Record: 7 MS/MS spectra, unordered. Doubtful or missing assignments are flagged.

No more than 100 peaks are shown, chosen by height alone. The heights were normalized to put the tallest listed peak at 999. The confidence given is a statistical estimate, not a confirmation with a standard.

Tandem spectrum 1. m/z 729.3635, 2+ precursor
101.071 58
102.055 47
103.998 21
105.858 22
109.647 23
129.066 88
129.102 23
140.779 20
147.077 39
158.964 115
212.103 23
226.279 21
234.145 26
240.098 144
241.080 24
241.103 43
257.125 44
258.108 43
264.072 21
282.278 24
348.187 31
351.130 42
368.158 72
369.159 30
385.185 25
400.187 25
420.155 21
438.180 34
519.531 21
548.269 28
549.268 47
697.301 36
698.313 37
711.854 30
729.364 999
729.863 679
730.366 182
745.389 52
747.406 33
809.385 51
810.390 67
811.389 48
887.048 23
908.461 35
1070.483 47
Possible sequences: none found
Precursor neutral mass: 1456.712 Da

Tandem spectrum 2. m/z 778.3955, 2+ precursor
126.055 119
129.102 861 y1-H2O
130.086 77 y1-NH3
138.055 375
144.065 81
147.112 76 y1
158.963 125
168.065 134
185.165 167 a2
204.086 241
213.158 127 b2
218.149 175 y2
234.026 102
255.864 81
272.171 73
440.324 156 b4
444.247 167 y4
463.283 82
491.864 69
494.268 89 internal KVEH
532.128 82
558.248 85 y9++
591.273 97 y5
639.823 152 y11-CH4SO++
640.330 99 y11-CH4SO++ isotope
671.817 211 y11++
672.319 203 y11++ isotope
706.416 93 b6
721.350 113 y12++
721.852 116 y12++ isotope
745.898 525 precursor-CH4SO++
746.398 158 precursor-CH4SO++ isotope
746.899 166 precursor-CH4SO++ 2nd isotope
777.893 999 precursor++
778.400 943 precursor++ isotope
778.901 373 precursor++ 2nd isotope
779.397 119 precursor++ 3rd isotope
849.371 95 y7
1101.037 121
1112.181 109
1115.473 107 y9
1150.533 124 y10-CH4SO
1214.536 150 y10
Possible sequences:
* IVKVEHEEM(ox)PEAK isolated at M+1 [0.99]
Elemental formula: C67H111N17O23S
Precursor neutral mass: 1554.776 Da (M+1 peak)

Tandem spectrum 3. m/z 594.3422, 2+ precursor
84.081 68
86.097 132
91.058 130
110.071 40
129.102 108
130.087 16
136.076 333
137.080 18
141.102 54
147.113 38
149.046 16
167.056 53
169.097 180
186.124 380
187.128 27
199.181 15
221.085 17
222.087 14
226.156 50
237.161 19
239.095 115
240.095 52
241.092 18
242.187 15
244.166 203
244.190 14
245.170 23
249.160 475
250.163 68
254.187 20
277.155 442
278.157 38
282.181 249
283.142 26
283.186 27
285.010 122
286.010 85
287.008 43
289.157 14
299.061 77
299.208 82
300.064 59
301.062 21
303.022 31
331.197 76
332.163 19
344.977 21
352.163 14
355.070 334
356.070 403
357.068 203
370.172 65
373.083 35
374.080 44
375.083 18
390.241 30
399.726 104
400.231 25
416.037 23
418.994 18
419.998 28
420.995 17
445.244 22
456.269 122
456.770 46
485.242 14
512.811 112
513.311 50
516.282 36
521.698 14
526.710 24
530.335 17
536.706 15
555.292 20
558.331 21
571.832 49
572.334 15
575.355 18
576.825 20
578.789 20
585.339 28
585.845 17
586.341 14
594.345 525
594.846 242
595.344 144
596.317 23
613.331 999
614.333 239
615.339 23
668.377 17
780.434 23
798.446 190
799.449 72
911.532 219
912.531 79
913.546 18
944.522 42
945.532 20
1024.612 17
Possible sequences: no reliable match
Precursor neutral mass: 1186.670 Da

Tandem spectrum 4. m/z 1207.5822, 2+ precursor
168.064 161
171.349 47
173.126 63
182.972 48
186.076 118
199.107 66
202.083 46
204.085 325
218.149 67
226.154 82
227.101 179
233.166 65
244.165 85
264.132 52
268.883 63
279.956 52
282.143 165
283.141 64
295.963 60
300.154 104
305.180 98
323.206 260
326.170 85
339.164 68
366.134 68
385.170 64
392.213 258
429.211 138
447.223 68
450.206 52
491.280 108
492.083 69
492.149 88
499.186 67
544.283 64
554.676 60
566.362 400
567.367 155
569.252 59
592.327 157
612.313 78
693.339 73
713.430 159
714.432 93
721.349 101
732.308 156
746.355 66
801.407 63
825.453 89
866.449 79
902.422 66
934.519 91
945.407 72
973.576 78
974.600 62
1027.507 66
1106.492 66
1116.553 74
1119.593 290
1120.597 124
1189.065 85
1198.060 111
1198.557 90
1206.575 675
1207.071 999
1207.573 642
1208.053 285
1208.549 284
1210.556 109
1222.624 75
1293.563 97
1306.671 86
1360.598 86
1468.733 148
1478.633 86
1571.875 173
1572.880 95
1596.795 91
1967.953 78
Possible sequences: none found
Precursor neutral mass: 2413.150 Da

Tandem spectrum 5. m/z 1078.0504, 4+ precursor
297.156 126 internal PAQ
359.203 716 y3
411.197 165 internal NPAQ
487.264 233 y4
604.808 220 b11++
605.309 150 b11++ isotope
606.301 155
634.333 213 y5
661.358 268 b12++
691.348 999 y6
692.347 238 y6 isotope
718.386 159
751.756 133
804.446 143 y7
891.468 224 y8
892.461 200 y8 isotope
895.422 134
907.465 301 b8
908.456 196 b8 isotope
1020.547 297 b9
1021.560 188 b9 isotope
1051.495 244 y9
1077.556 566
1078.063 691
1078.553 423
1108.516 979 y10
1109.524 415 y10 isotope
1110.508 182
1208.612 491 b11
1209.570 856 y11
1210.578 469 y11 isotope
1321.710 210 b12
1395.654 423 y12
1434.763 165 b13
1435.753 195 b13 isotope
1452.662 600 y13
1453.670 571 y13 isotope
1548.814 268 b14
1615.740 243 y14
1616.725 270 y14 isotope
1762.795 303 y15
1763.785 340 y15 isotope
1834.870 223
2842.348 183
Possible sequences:
* TAAKTTWFIMGILNPAQGFLLSLAFYGWTGC(cam)SLGFQSPR isolated at M+1 [0.98]
Elemental formula: C202H299N49O52S2
Precursor neutral mass: 4308.172 Da (M+1 peak)

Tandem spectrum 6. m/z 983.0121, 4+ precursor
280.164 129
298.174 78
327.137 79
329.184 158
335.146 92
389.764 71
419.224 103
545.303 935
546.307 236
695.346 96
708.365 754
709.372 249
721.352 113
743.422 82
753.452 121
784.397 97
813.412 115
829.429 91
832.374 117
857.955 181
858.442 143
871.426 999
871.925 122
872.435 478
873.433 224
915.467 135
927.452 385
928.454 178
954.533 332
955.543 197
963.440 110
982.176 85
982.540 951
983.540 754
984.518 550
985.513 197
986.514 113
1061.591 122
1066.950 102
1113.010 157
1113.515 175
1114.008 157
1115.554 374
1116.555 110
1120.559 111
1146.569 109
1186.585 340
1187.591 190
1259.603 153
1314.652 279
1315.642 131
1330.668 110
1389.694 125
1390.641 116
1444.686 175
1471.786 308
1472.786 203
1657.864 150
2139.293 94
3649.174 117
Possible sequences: unknown
Precursor neutral mass: 3928.019 Da

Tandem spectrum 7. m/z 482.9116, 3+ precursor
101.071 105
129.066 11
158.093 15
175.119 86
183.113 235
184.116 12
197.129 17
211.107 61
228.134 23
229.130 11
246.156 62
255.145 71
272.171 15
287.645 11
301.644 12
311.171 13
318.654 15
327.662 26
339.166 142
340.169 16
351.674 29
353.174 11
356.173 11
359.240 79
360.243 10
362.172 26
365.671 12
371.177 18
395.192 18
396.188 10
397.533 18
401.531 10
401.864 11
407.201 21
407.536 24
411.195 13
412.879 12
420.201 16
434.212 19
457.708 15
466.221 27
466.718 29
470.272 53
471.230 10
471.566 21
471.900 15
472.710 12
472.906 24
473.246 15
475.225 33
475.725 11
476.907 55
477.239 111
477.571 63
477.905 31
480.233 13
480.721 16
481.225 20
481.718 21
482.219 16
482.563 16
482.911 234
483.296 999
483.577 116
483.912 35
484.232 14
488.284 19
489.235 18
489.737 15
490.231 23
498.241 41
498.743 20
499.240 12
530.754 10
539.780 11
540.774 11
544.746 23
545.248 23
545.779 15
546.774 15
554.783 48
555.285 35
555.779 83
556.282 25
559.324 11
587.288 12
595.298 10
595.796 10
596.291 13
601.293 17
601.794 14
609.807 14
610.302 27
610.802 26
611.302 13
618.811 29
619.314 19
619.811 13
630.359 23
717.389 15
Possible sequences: no reliable match
Precursor neutral mass: 1445.713 Da

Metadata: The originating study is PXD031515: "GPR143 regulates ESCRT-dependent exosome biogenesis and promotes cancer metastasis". The sample was sourced from Homo sapiens. Run on Q Exactive.